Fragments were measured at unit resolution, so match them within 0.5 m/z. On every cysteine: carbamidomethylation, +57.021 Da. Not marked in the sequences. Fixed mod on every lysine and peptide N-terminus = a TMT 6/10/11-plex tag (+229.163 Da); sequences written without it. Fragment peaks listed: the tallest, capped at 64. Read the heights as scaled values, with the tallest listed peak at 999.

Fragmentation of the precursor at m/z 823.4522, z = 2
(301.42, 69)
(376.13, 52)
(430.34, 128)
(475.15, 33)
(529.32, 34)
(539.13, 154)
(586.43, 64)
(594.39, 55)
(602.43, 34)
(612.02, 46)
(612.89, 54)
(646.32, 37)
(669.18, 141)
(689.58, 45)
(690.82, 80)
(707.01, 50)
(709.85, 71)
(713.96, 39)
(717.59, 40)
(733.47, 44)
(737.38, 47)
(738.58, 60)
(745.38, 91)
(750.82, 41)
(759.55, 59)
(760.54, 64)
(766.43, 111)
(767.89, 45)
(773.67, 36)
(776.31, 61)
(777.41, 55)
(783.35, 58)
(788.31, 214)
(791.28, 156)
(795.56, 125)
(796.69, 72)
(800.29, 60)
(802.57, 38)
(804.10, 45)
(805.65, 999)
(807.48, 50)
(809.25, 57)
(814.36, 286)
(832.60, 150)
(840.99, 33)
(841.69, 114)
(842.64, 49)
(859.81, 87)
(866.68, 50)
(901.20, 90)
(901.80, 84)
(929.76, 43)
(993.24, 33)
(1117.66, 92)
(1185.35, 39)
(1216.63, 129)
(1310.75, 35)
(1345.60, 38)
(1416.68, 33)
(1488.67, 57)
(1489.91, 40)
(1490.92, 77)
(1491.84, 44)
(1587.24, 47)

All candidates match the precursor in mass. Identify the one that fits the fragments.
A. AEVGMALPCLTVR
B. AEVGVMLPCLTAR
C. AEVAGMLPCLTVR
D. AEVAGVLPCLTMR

The peptide is AEVGMALPCLTVR (A). The counts of b and y ions that match are 12 for A, 9 for B, 9 for C and 7 for D.

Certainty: 99%
Peak labels: y6 745.38, y8 929.76, y10 1117.66, y11 1216.63, b1 301.42, b2 430.34, b3 529.32, b4 586.43, b5 717.59, b6 788.31, b7 901.80, a5 689.58, a6 760.54, parent-H2O^2 814.36